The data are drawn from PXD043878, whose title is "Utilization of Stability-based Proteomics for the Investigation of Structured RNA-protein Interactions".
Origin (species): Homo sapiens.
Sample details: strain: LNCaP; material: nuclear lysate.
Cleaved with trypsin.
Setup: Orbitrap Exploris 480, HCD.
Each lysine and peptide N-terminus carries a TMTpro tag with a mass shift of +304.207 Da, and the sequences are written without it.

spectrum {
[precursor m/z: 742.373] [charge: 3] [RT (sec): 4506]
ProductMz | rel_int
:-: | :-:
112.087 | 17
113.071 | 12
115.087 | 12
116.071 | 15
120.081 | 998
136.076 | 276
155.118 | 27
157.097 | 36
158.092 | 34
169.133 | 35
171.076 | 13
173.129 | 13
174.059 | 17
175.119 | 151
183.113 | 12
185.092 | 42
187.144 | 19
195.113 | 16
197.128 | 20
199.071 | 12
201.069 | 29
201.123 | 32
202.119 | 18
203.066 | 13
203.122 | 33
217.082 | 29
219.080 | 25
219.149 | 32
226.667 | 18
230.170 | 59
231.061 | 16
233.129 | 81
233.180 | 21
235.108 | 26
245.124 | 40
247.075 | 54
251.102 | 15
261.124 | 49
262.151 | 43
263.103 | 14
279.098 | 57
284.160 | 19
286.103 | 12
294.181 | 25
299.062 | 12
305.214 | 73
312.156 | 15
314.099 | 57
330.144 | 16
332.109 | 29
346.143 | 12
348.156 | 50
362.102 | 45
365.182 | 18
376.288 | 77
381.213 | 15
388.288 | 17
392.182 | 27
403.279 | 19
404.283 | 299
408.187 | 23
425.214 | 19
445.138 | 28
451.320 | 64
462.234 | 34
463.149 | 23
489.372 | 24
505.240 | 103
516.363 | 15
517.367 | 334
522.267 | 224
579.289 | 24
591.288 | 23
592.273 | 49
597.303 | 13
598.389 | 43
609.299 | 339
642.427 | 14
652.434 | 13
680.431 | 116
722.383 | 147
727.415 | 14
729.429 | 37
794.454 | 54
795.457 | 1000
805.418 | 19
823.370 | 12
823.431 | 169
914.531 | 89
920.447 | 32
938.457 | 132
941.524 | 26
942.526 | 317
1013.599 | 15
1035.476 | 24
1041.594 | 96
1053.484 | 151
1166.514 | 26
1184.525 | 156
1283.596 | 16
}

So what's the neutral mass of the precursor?
Using (m/z − 1.00728) × 3, the mass is 2224.097 Da.

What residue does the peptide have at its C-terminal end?
Arginine, i.e. R.

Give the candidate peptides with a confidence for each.
VLYDFVMDDTISPYSR - confident

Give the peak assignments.
Imm-R-NH3: 112.09
Imm-F: 120.08
Imm-Y: 136.08
SP-CO internal: 157.10
y1-NH3: 158.09
IS-CO internal: 173.13
y1: 175.12
IS-H2O internal: 183.11
SP internal: 185.09
DT-H2O internal: 199.07
IS internal: 201.12
DD-CO internal: 203.07
DT internal: 217.08
MD-CO internal: 219.08
DD internal: 231.06
PY-CO internal: 233.13
DF-CO internal: 235.11
y2-NH3: 245.12
MD internal: 247.08
YS internal: 251.10
PY internal: 261.12
y2: 262.15
DF internal: 263.10
YD internal: 279.10
whole tag: 305.21
DDT-H2O internal: 314.10
SPY-H2O internal: 330.14
DDT internal: 332.11
VMD internal: 346.14
SPY internal: 348.16
MDD internal: 362.10
a1: 376.29
LYD internal: 392.18
b1: 404.28
y3-NH3: 408.19
y3: 425.21
MDDT internal: 463.15
a2: 489.37
y4-NH3: 505.24
b2: 517.37
y4: 522.27
y5-H2O: 591.29
y5-NH3: 592.27
y5: 609.30
a3: 652.43
b3: 680.43
y6: 722.38
b4: 795.46
y7-H2O: 805.42
y7: 823.43
a5: 914.53
y8-H2O: 920.45
y8: 938.46
b5: 942.53
a6: 1013.60
y9-H2O: 1035.48
b6: 1041.59
y9: 1053.48
y10-H2O: 1166.51
y10: 1184.53
y11: 1283.60

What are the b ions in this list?
b1, b2, b3, b4, b5 and b6.